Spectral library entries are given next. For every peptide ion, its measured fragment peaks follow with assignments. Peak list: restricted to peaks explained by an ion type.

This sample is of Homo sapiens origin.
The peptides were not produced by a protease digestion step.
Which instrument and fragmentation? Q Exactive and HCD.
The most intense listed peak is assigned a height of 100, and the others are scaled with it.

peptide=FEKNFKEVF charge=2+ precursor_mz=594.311
84.0450 12 imm(E-H2O)
84.0814 34 imm(K-NH3)
102.0554 20 imm(E)
120.0810 100 imm(F)
166.0863 45 y1+
249.1233 49 a2+
265.1554 19 y2+
277.1182 29 b2+
453.2299 13 b7-H2O++
456.2538 24 y7++
462.2351 25 b7++
511.7691 43 b8++
519.2548 16 b4+
520.7762 9 y8++
666.3217 9 b5+
783.4033 12 y6+
794.4211 8 b6+
905.4505 11 b7-H2O+
911.5001 19 y7+
923.4633 12 b7+
1022.5391 8 b8+
Estimated confidence: 0.99

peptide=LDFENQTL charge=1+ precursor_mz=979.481
86.0970 100 imm(L/I)
120.0810 86 imm(F)
132.1019 37 y1+
215.1394 22 y2-H2O+
229.1186 21 b2+
343.1975 29 y3-H2O+
376.1874 41 b3+
391.1602 33 internal-FEN
392.1439 25 internal-DFE
457.2392 29 y4-H2O+
458.2278 27 y4-NH3+
505.2286 52 b4+
519.2197 25 internal-FENQ
602.2458 31 b5-NH3+
619.2717 68 b5+
730.3044 56 b6-NH3+
747.3286 64 b6+
751.3623 29 y6+
830.3675 27 b7-H2O+
831.3525 49 b7-NH3+
848.3777 43 b7+
961.4604 34 precursor-H2O+
962.4497 28 precursor-NH3+
Estimated confidence: 0.90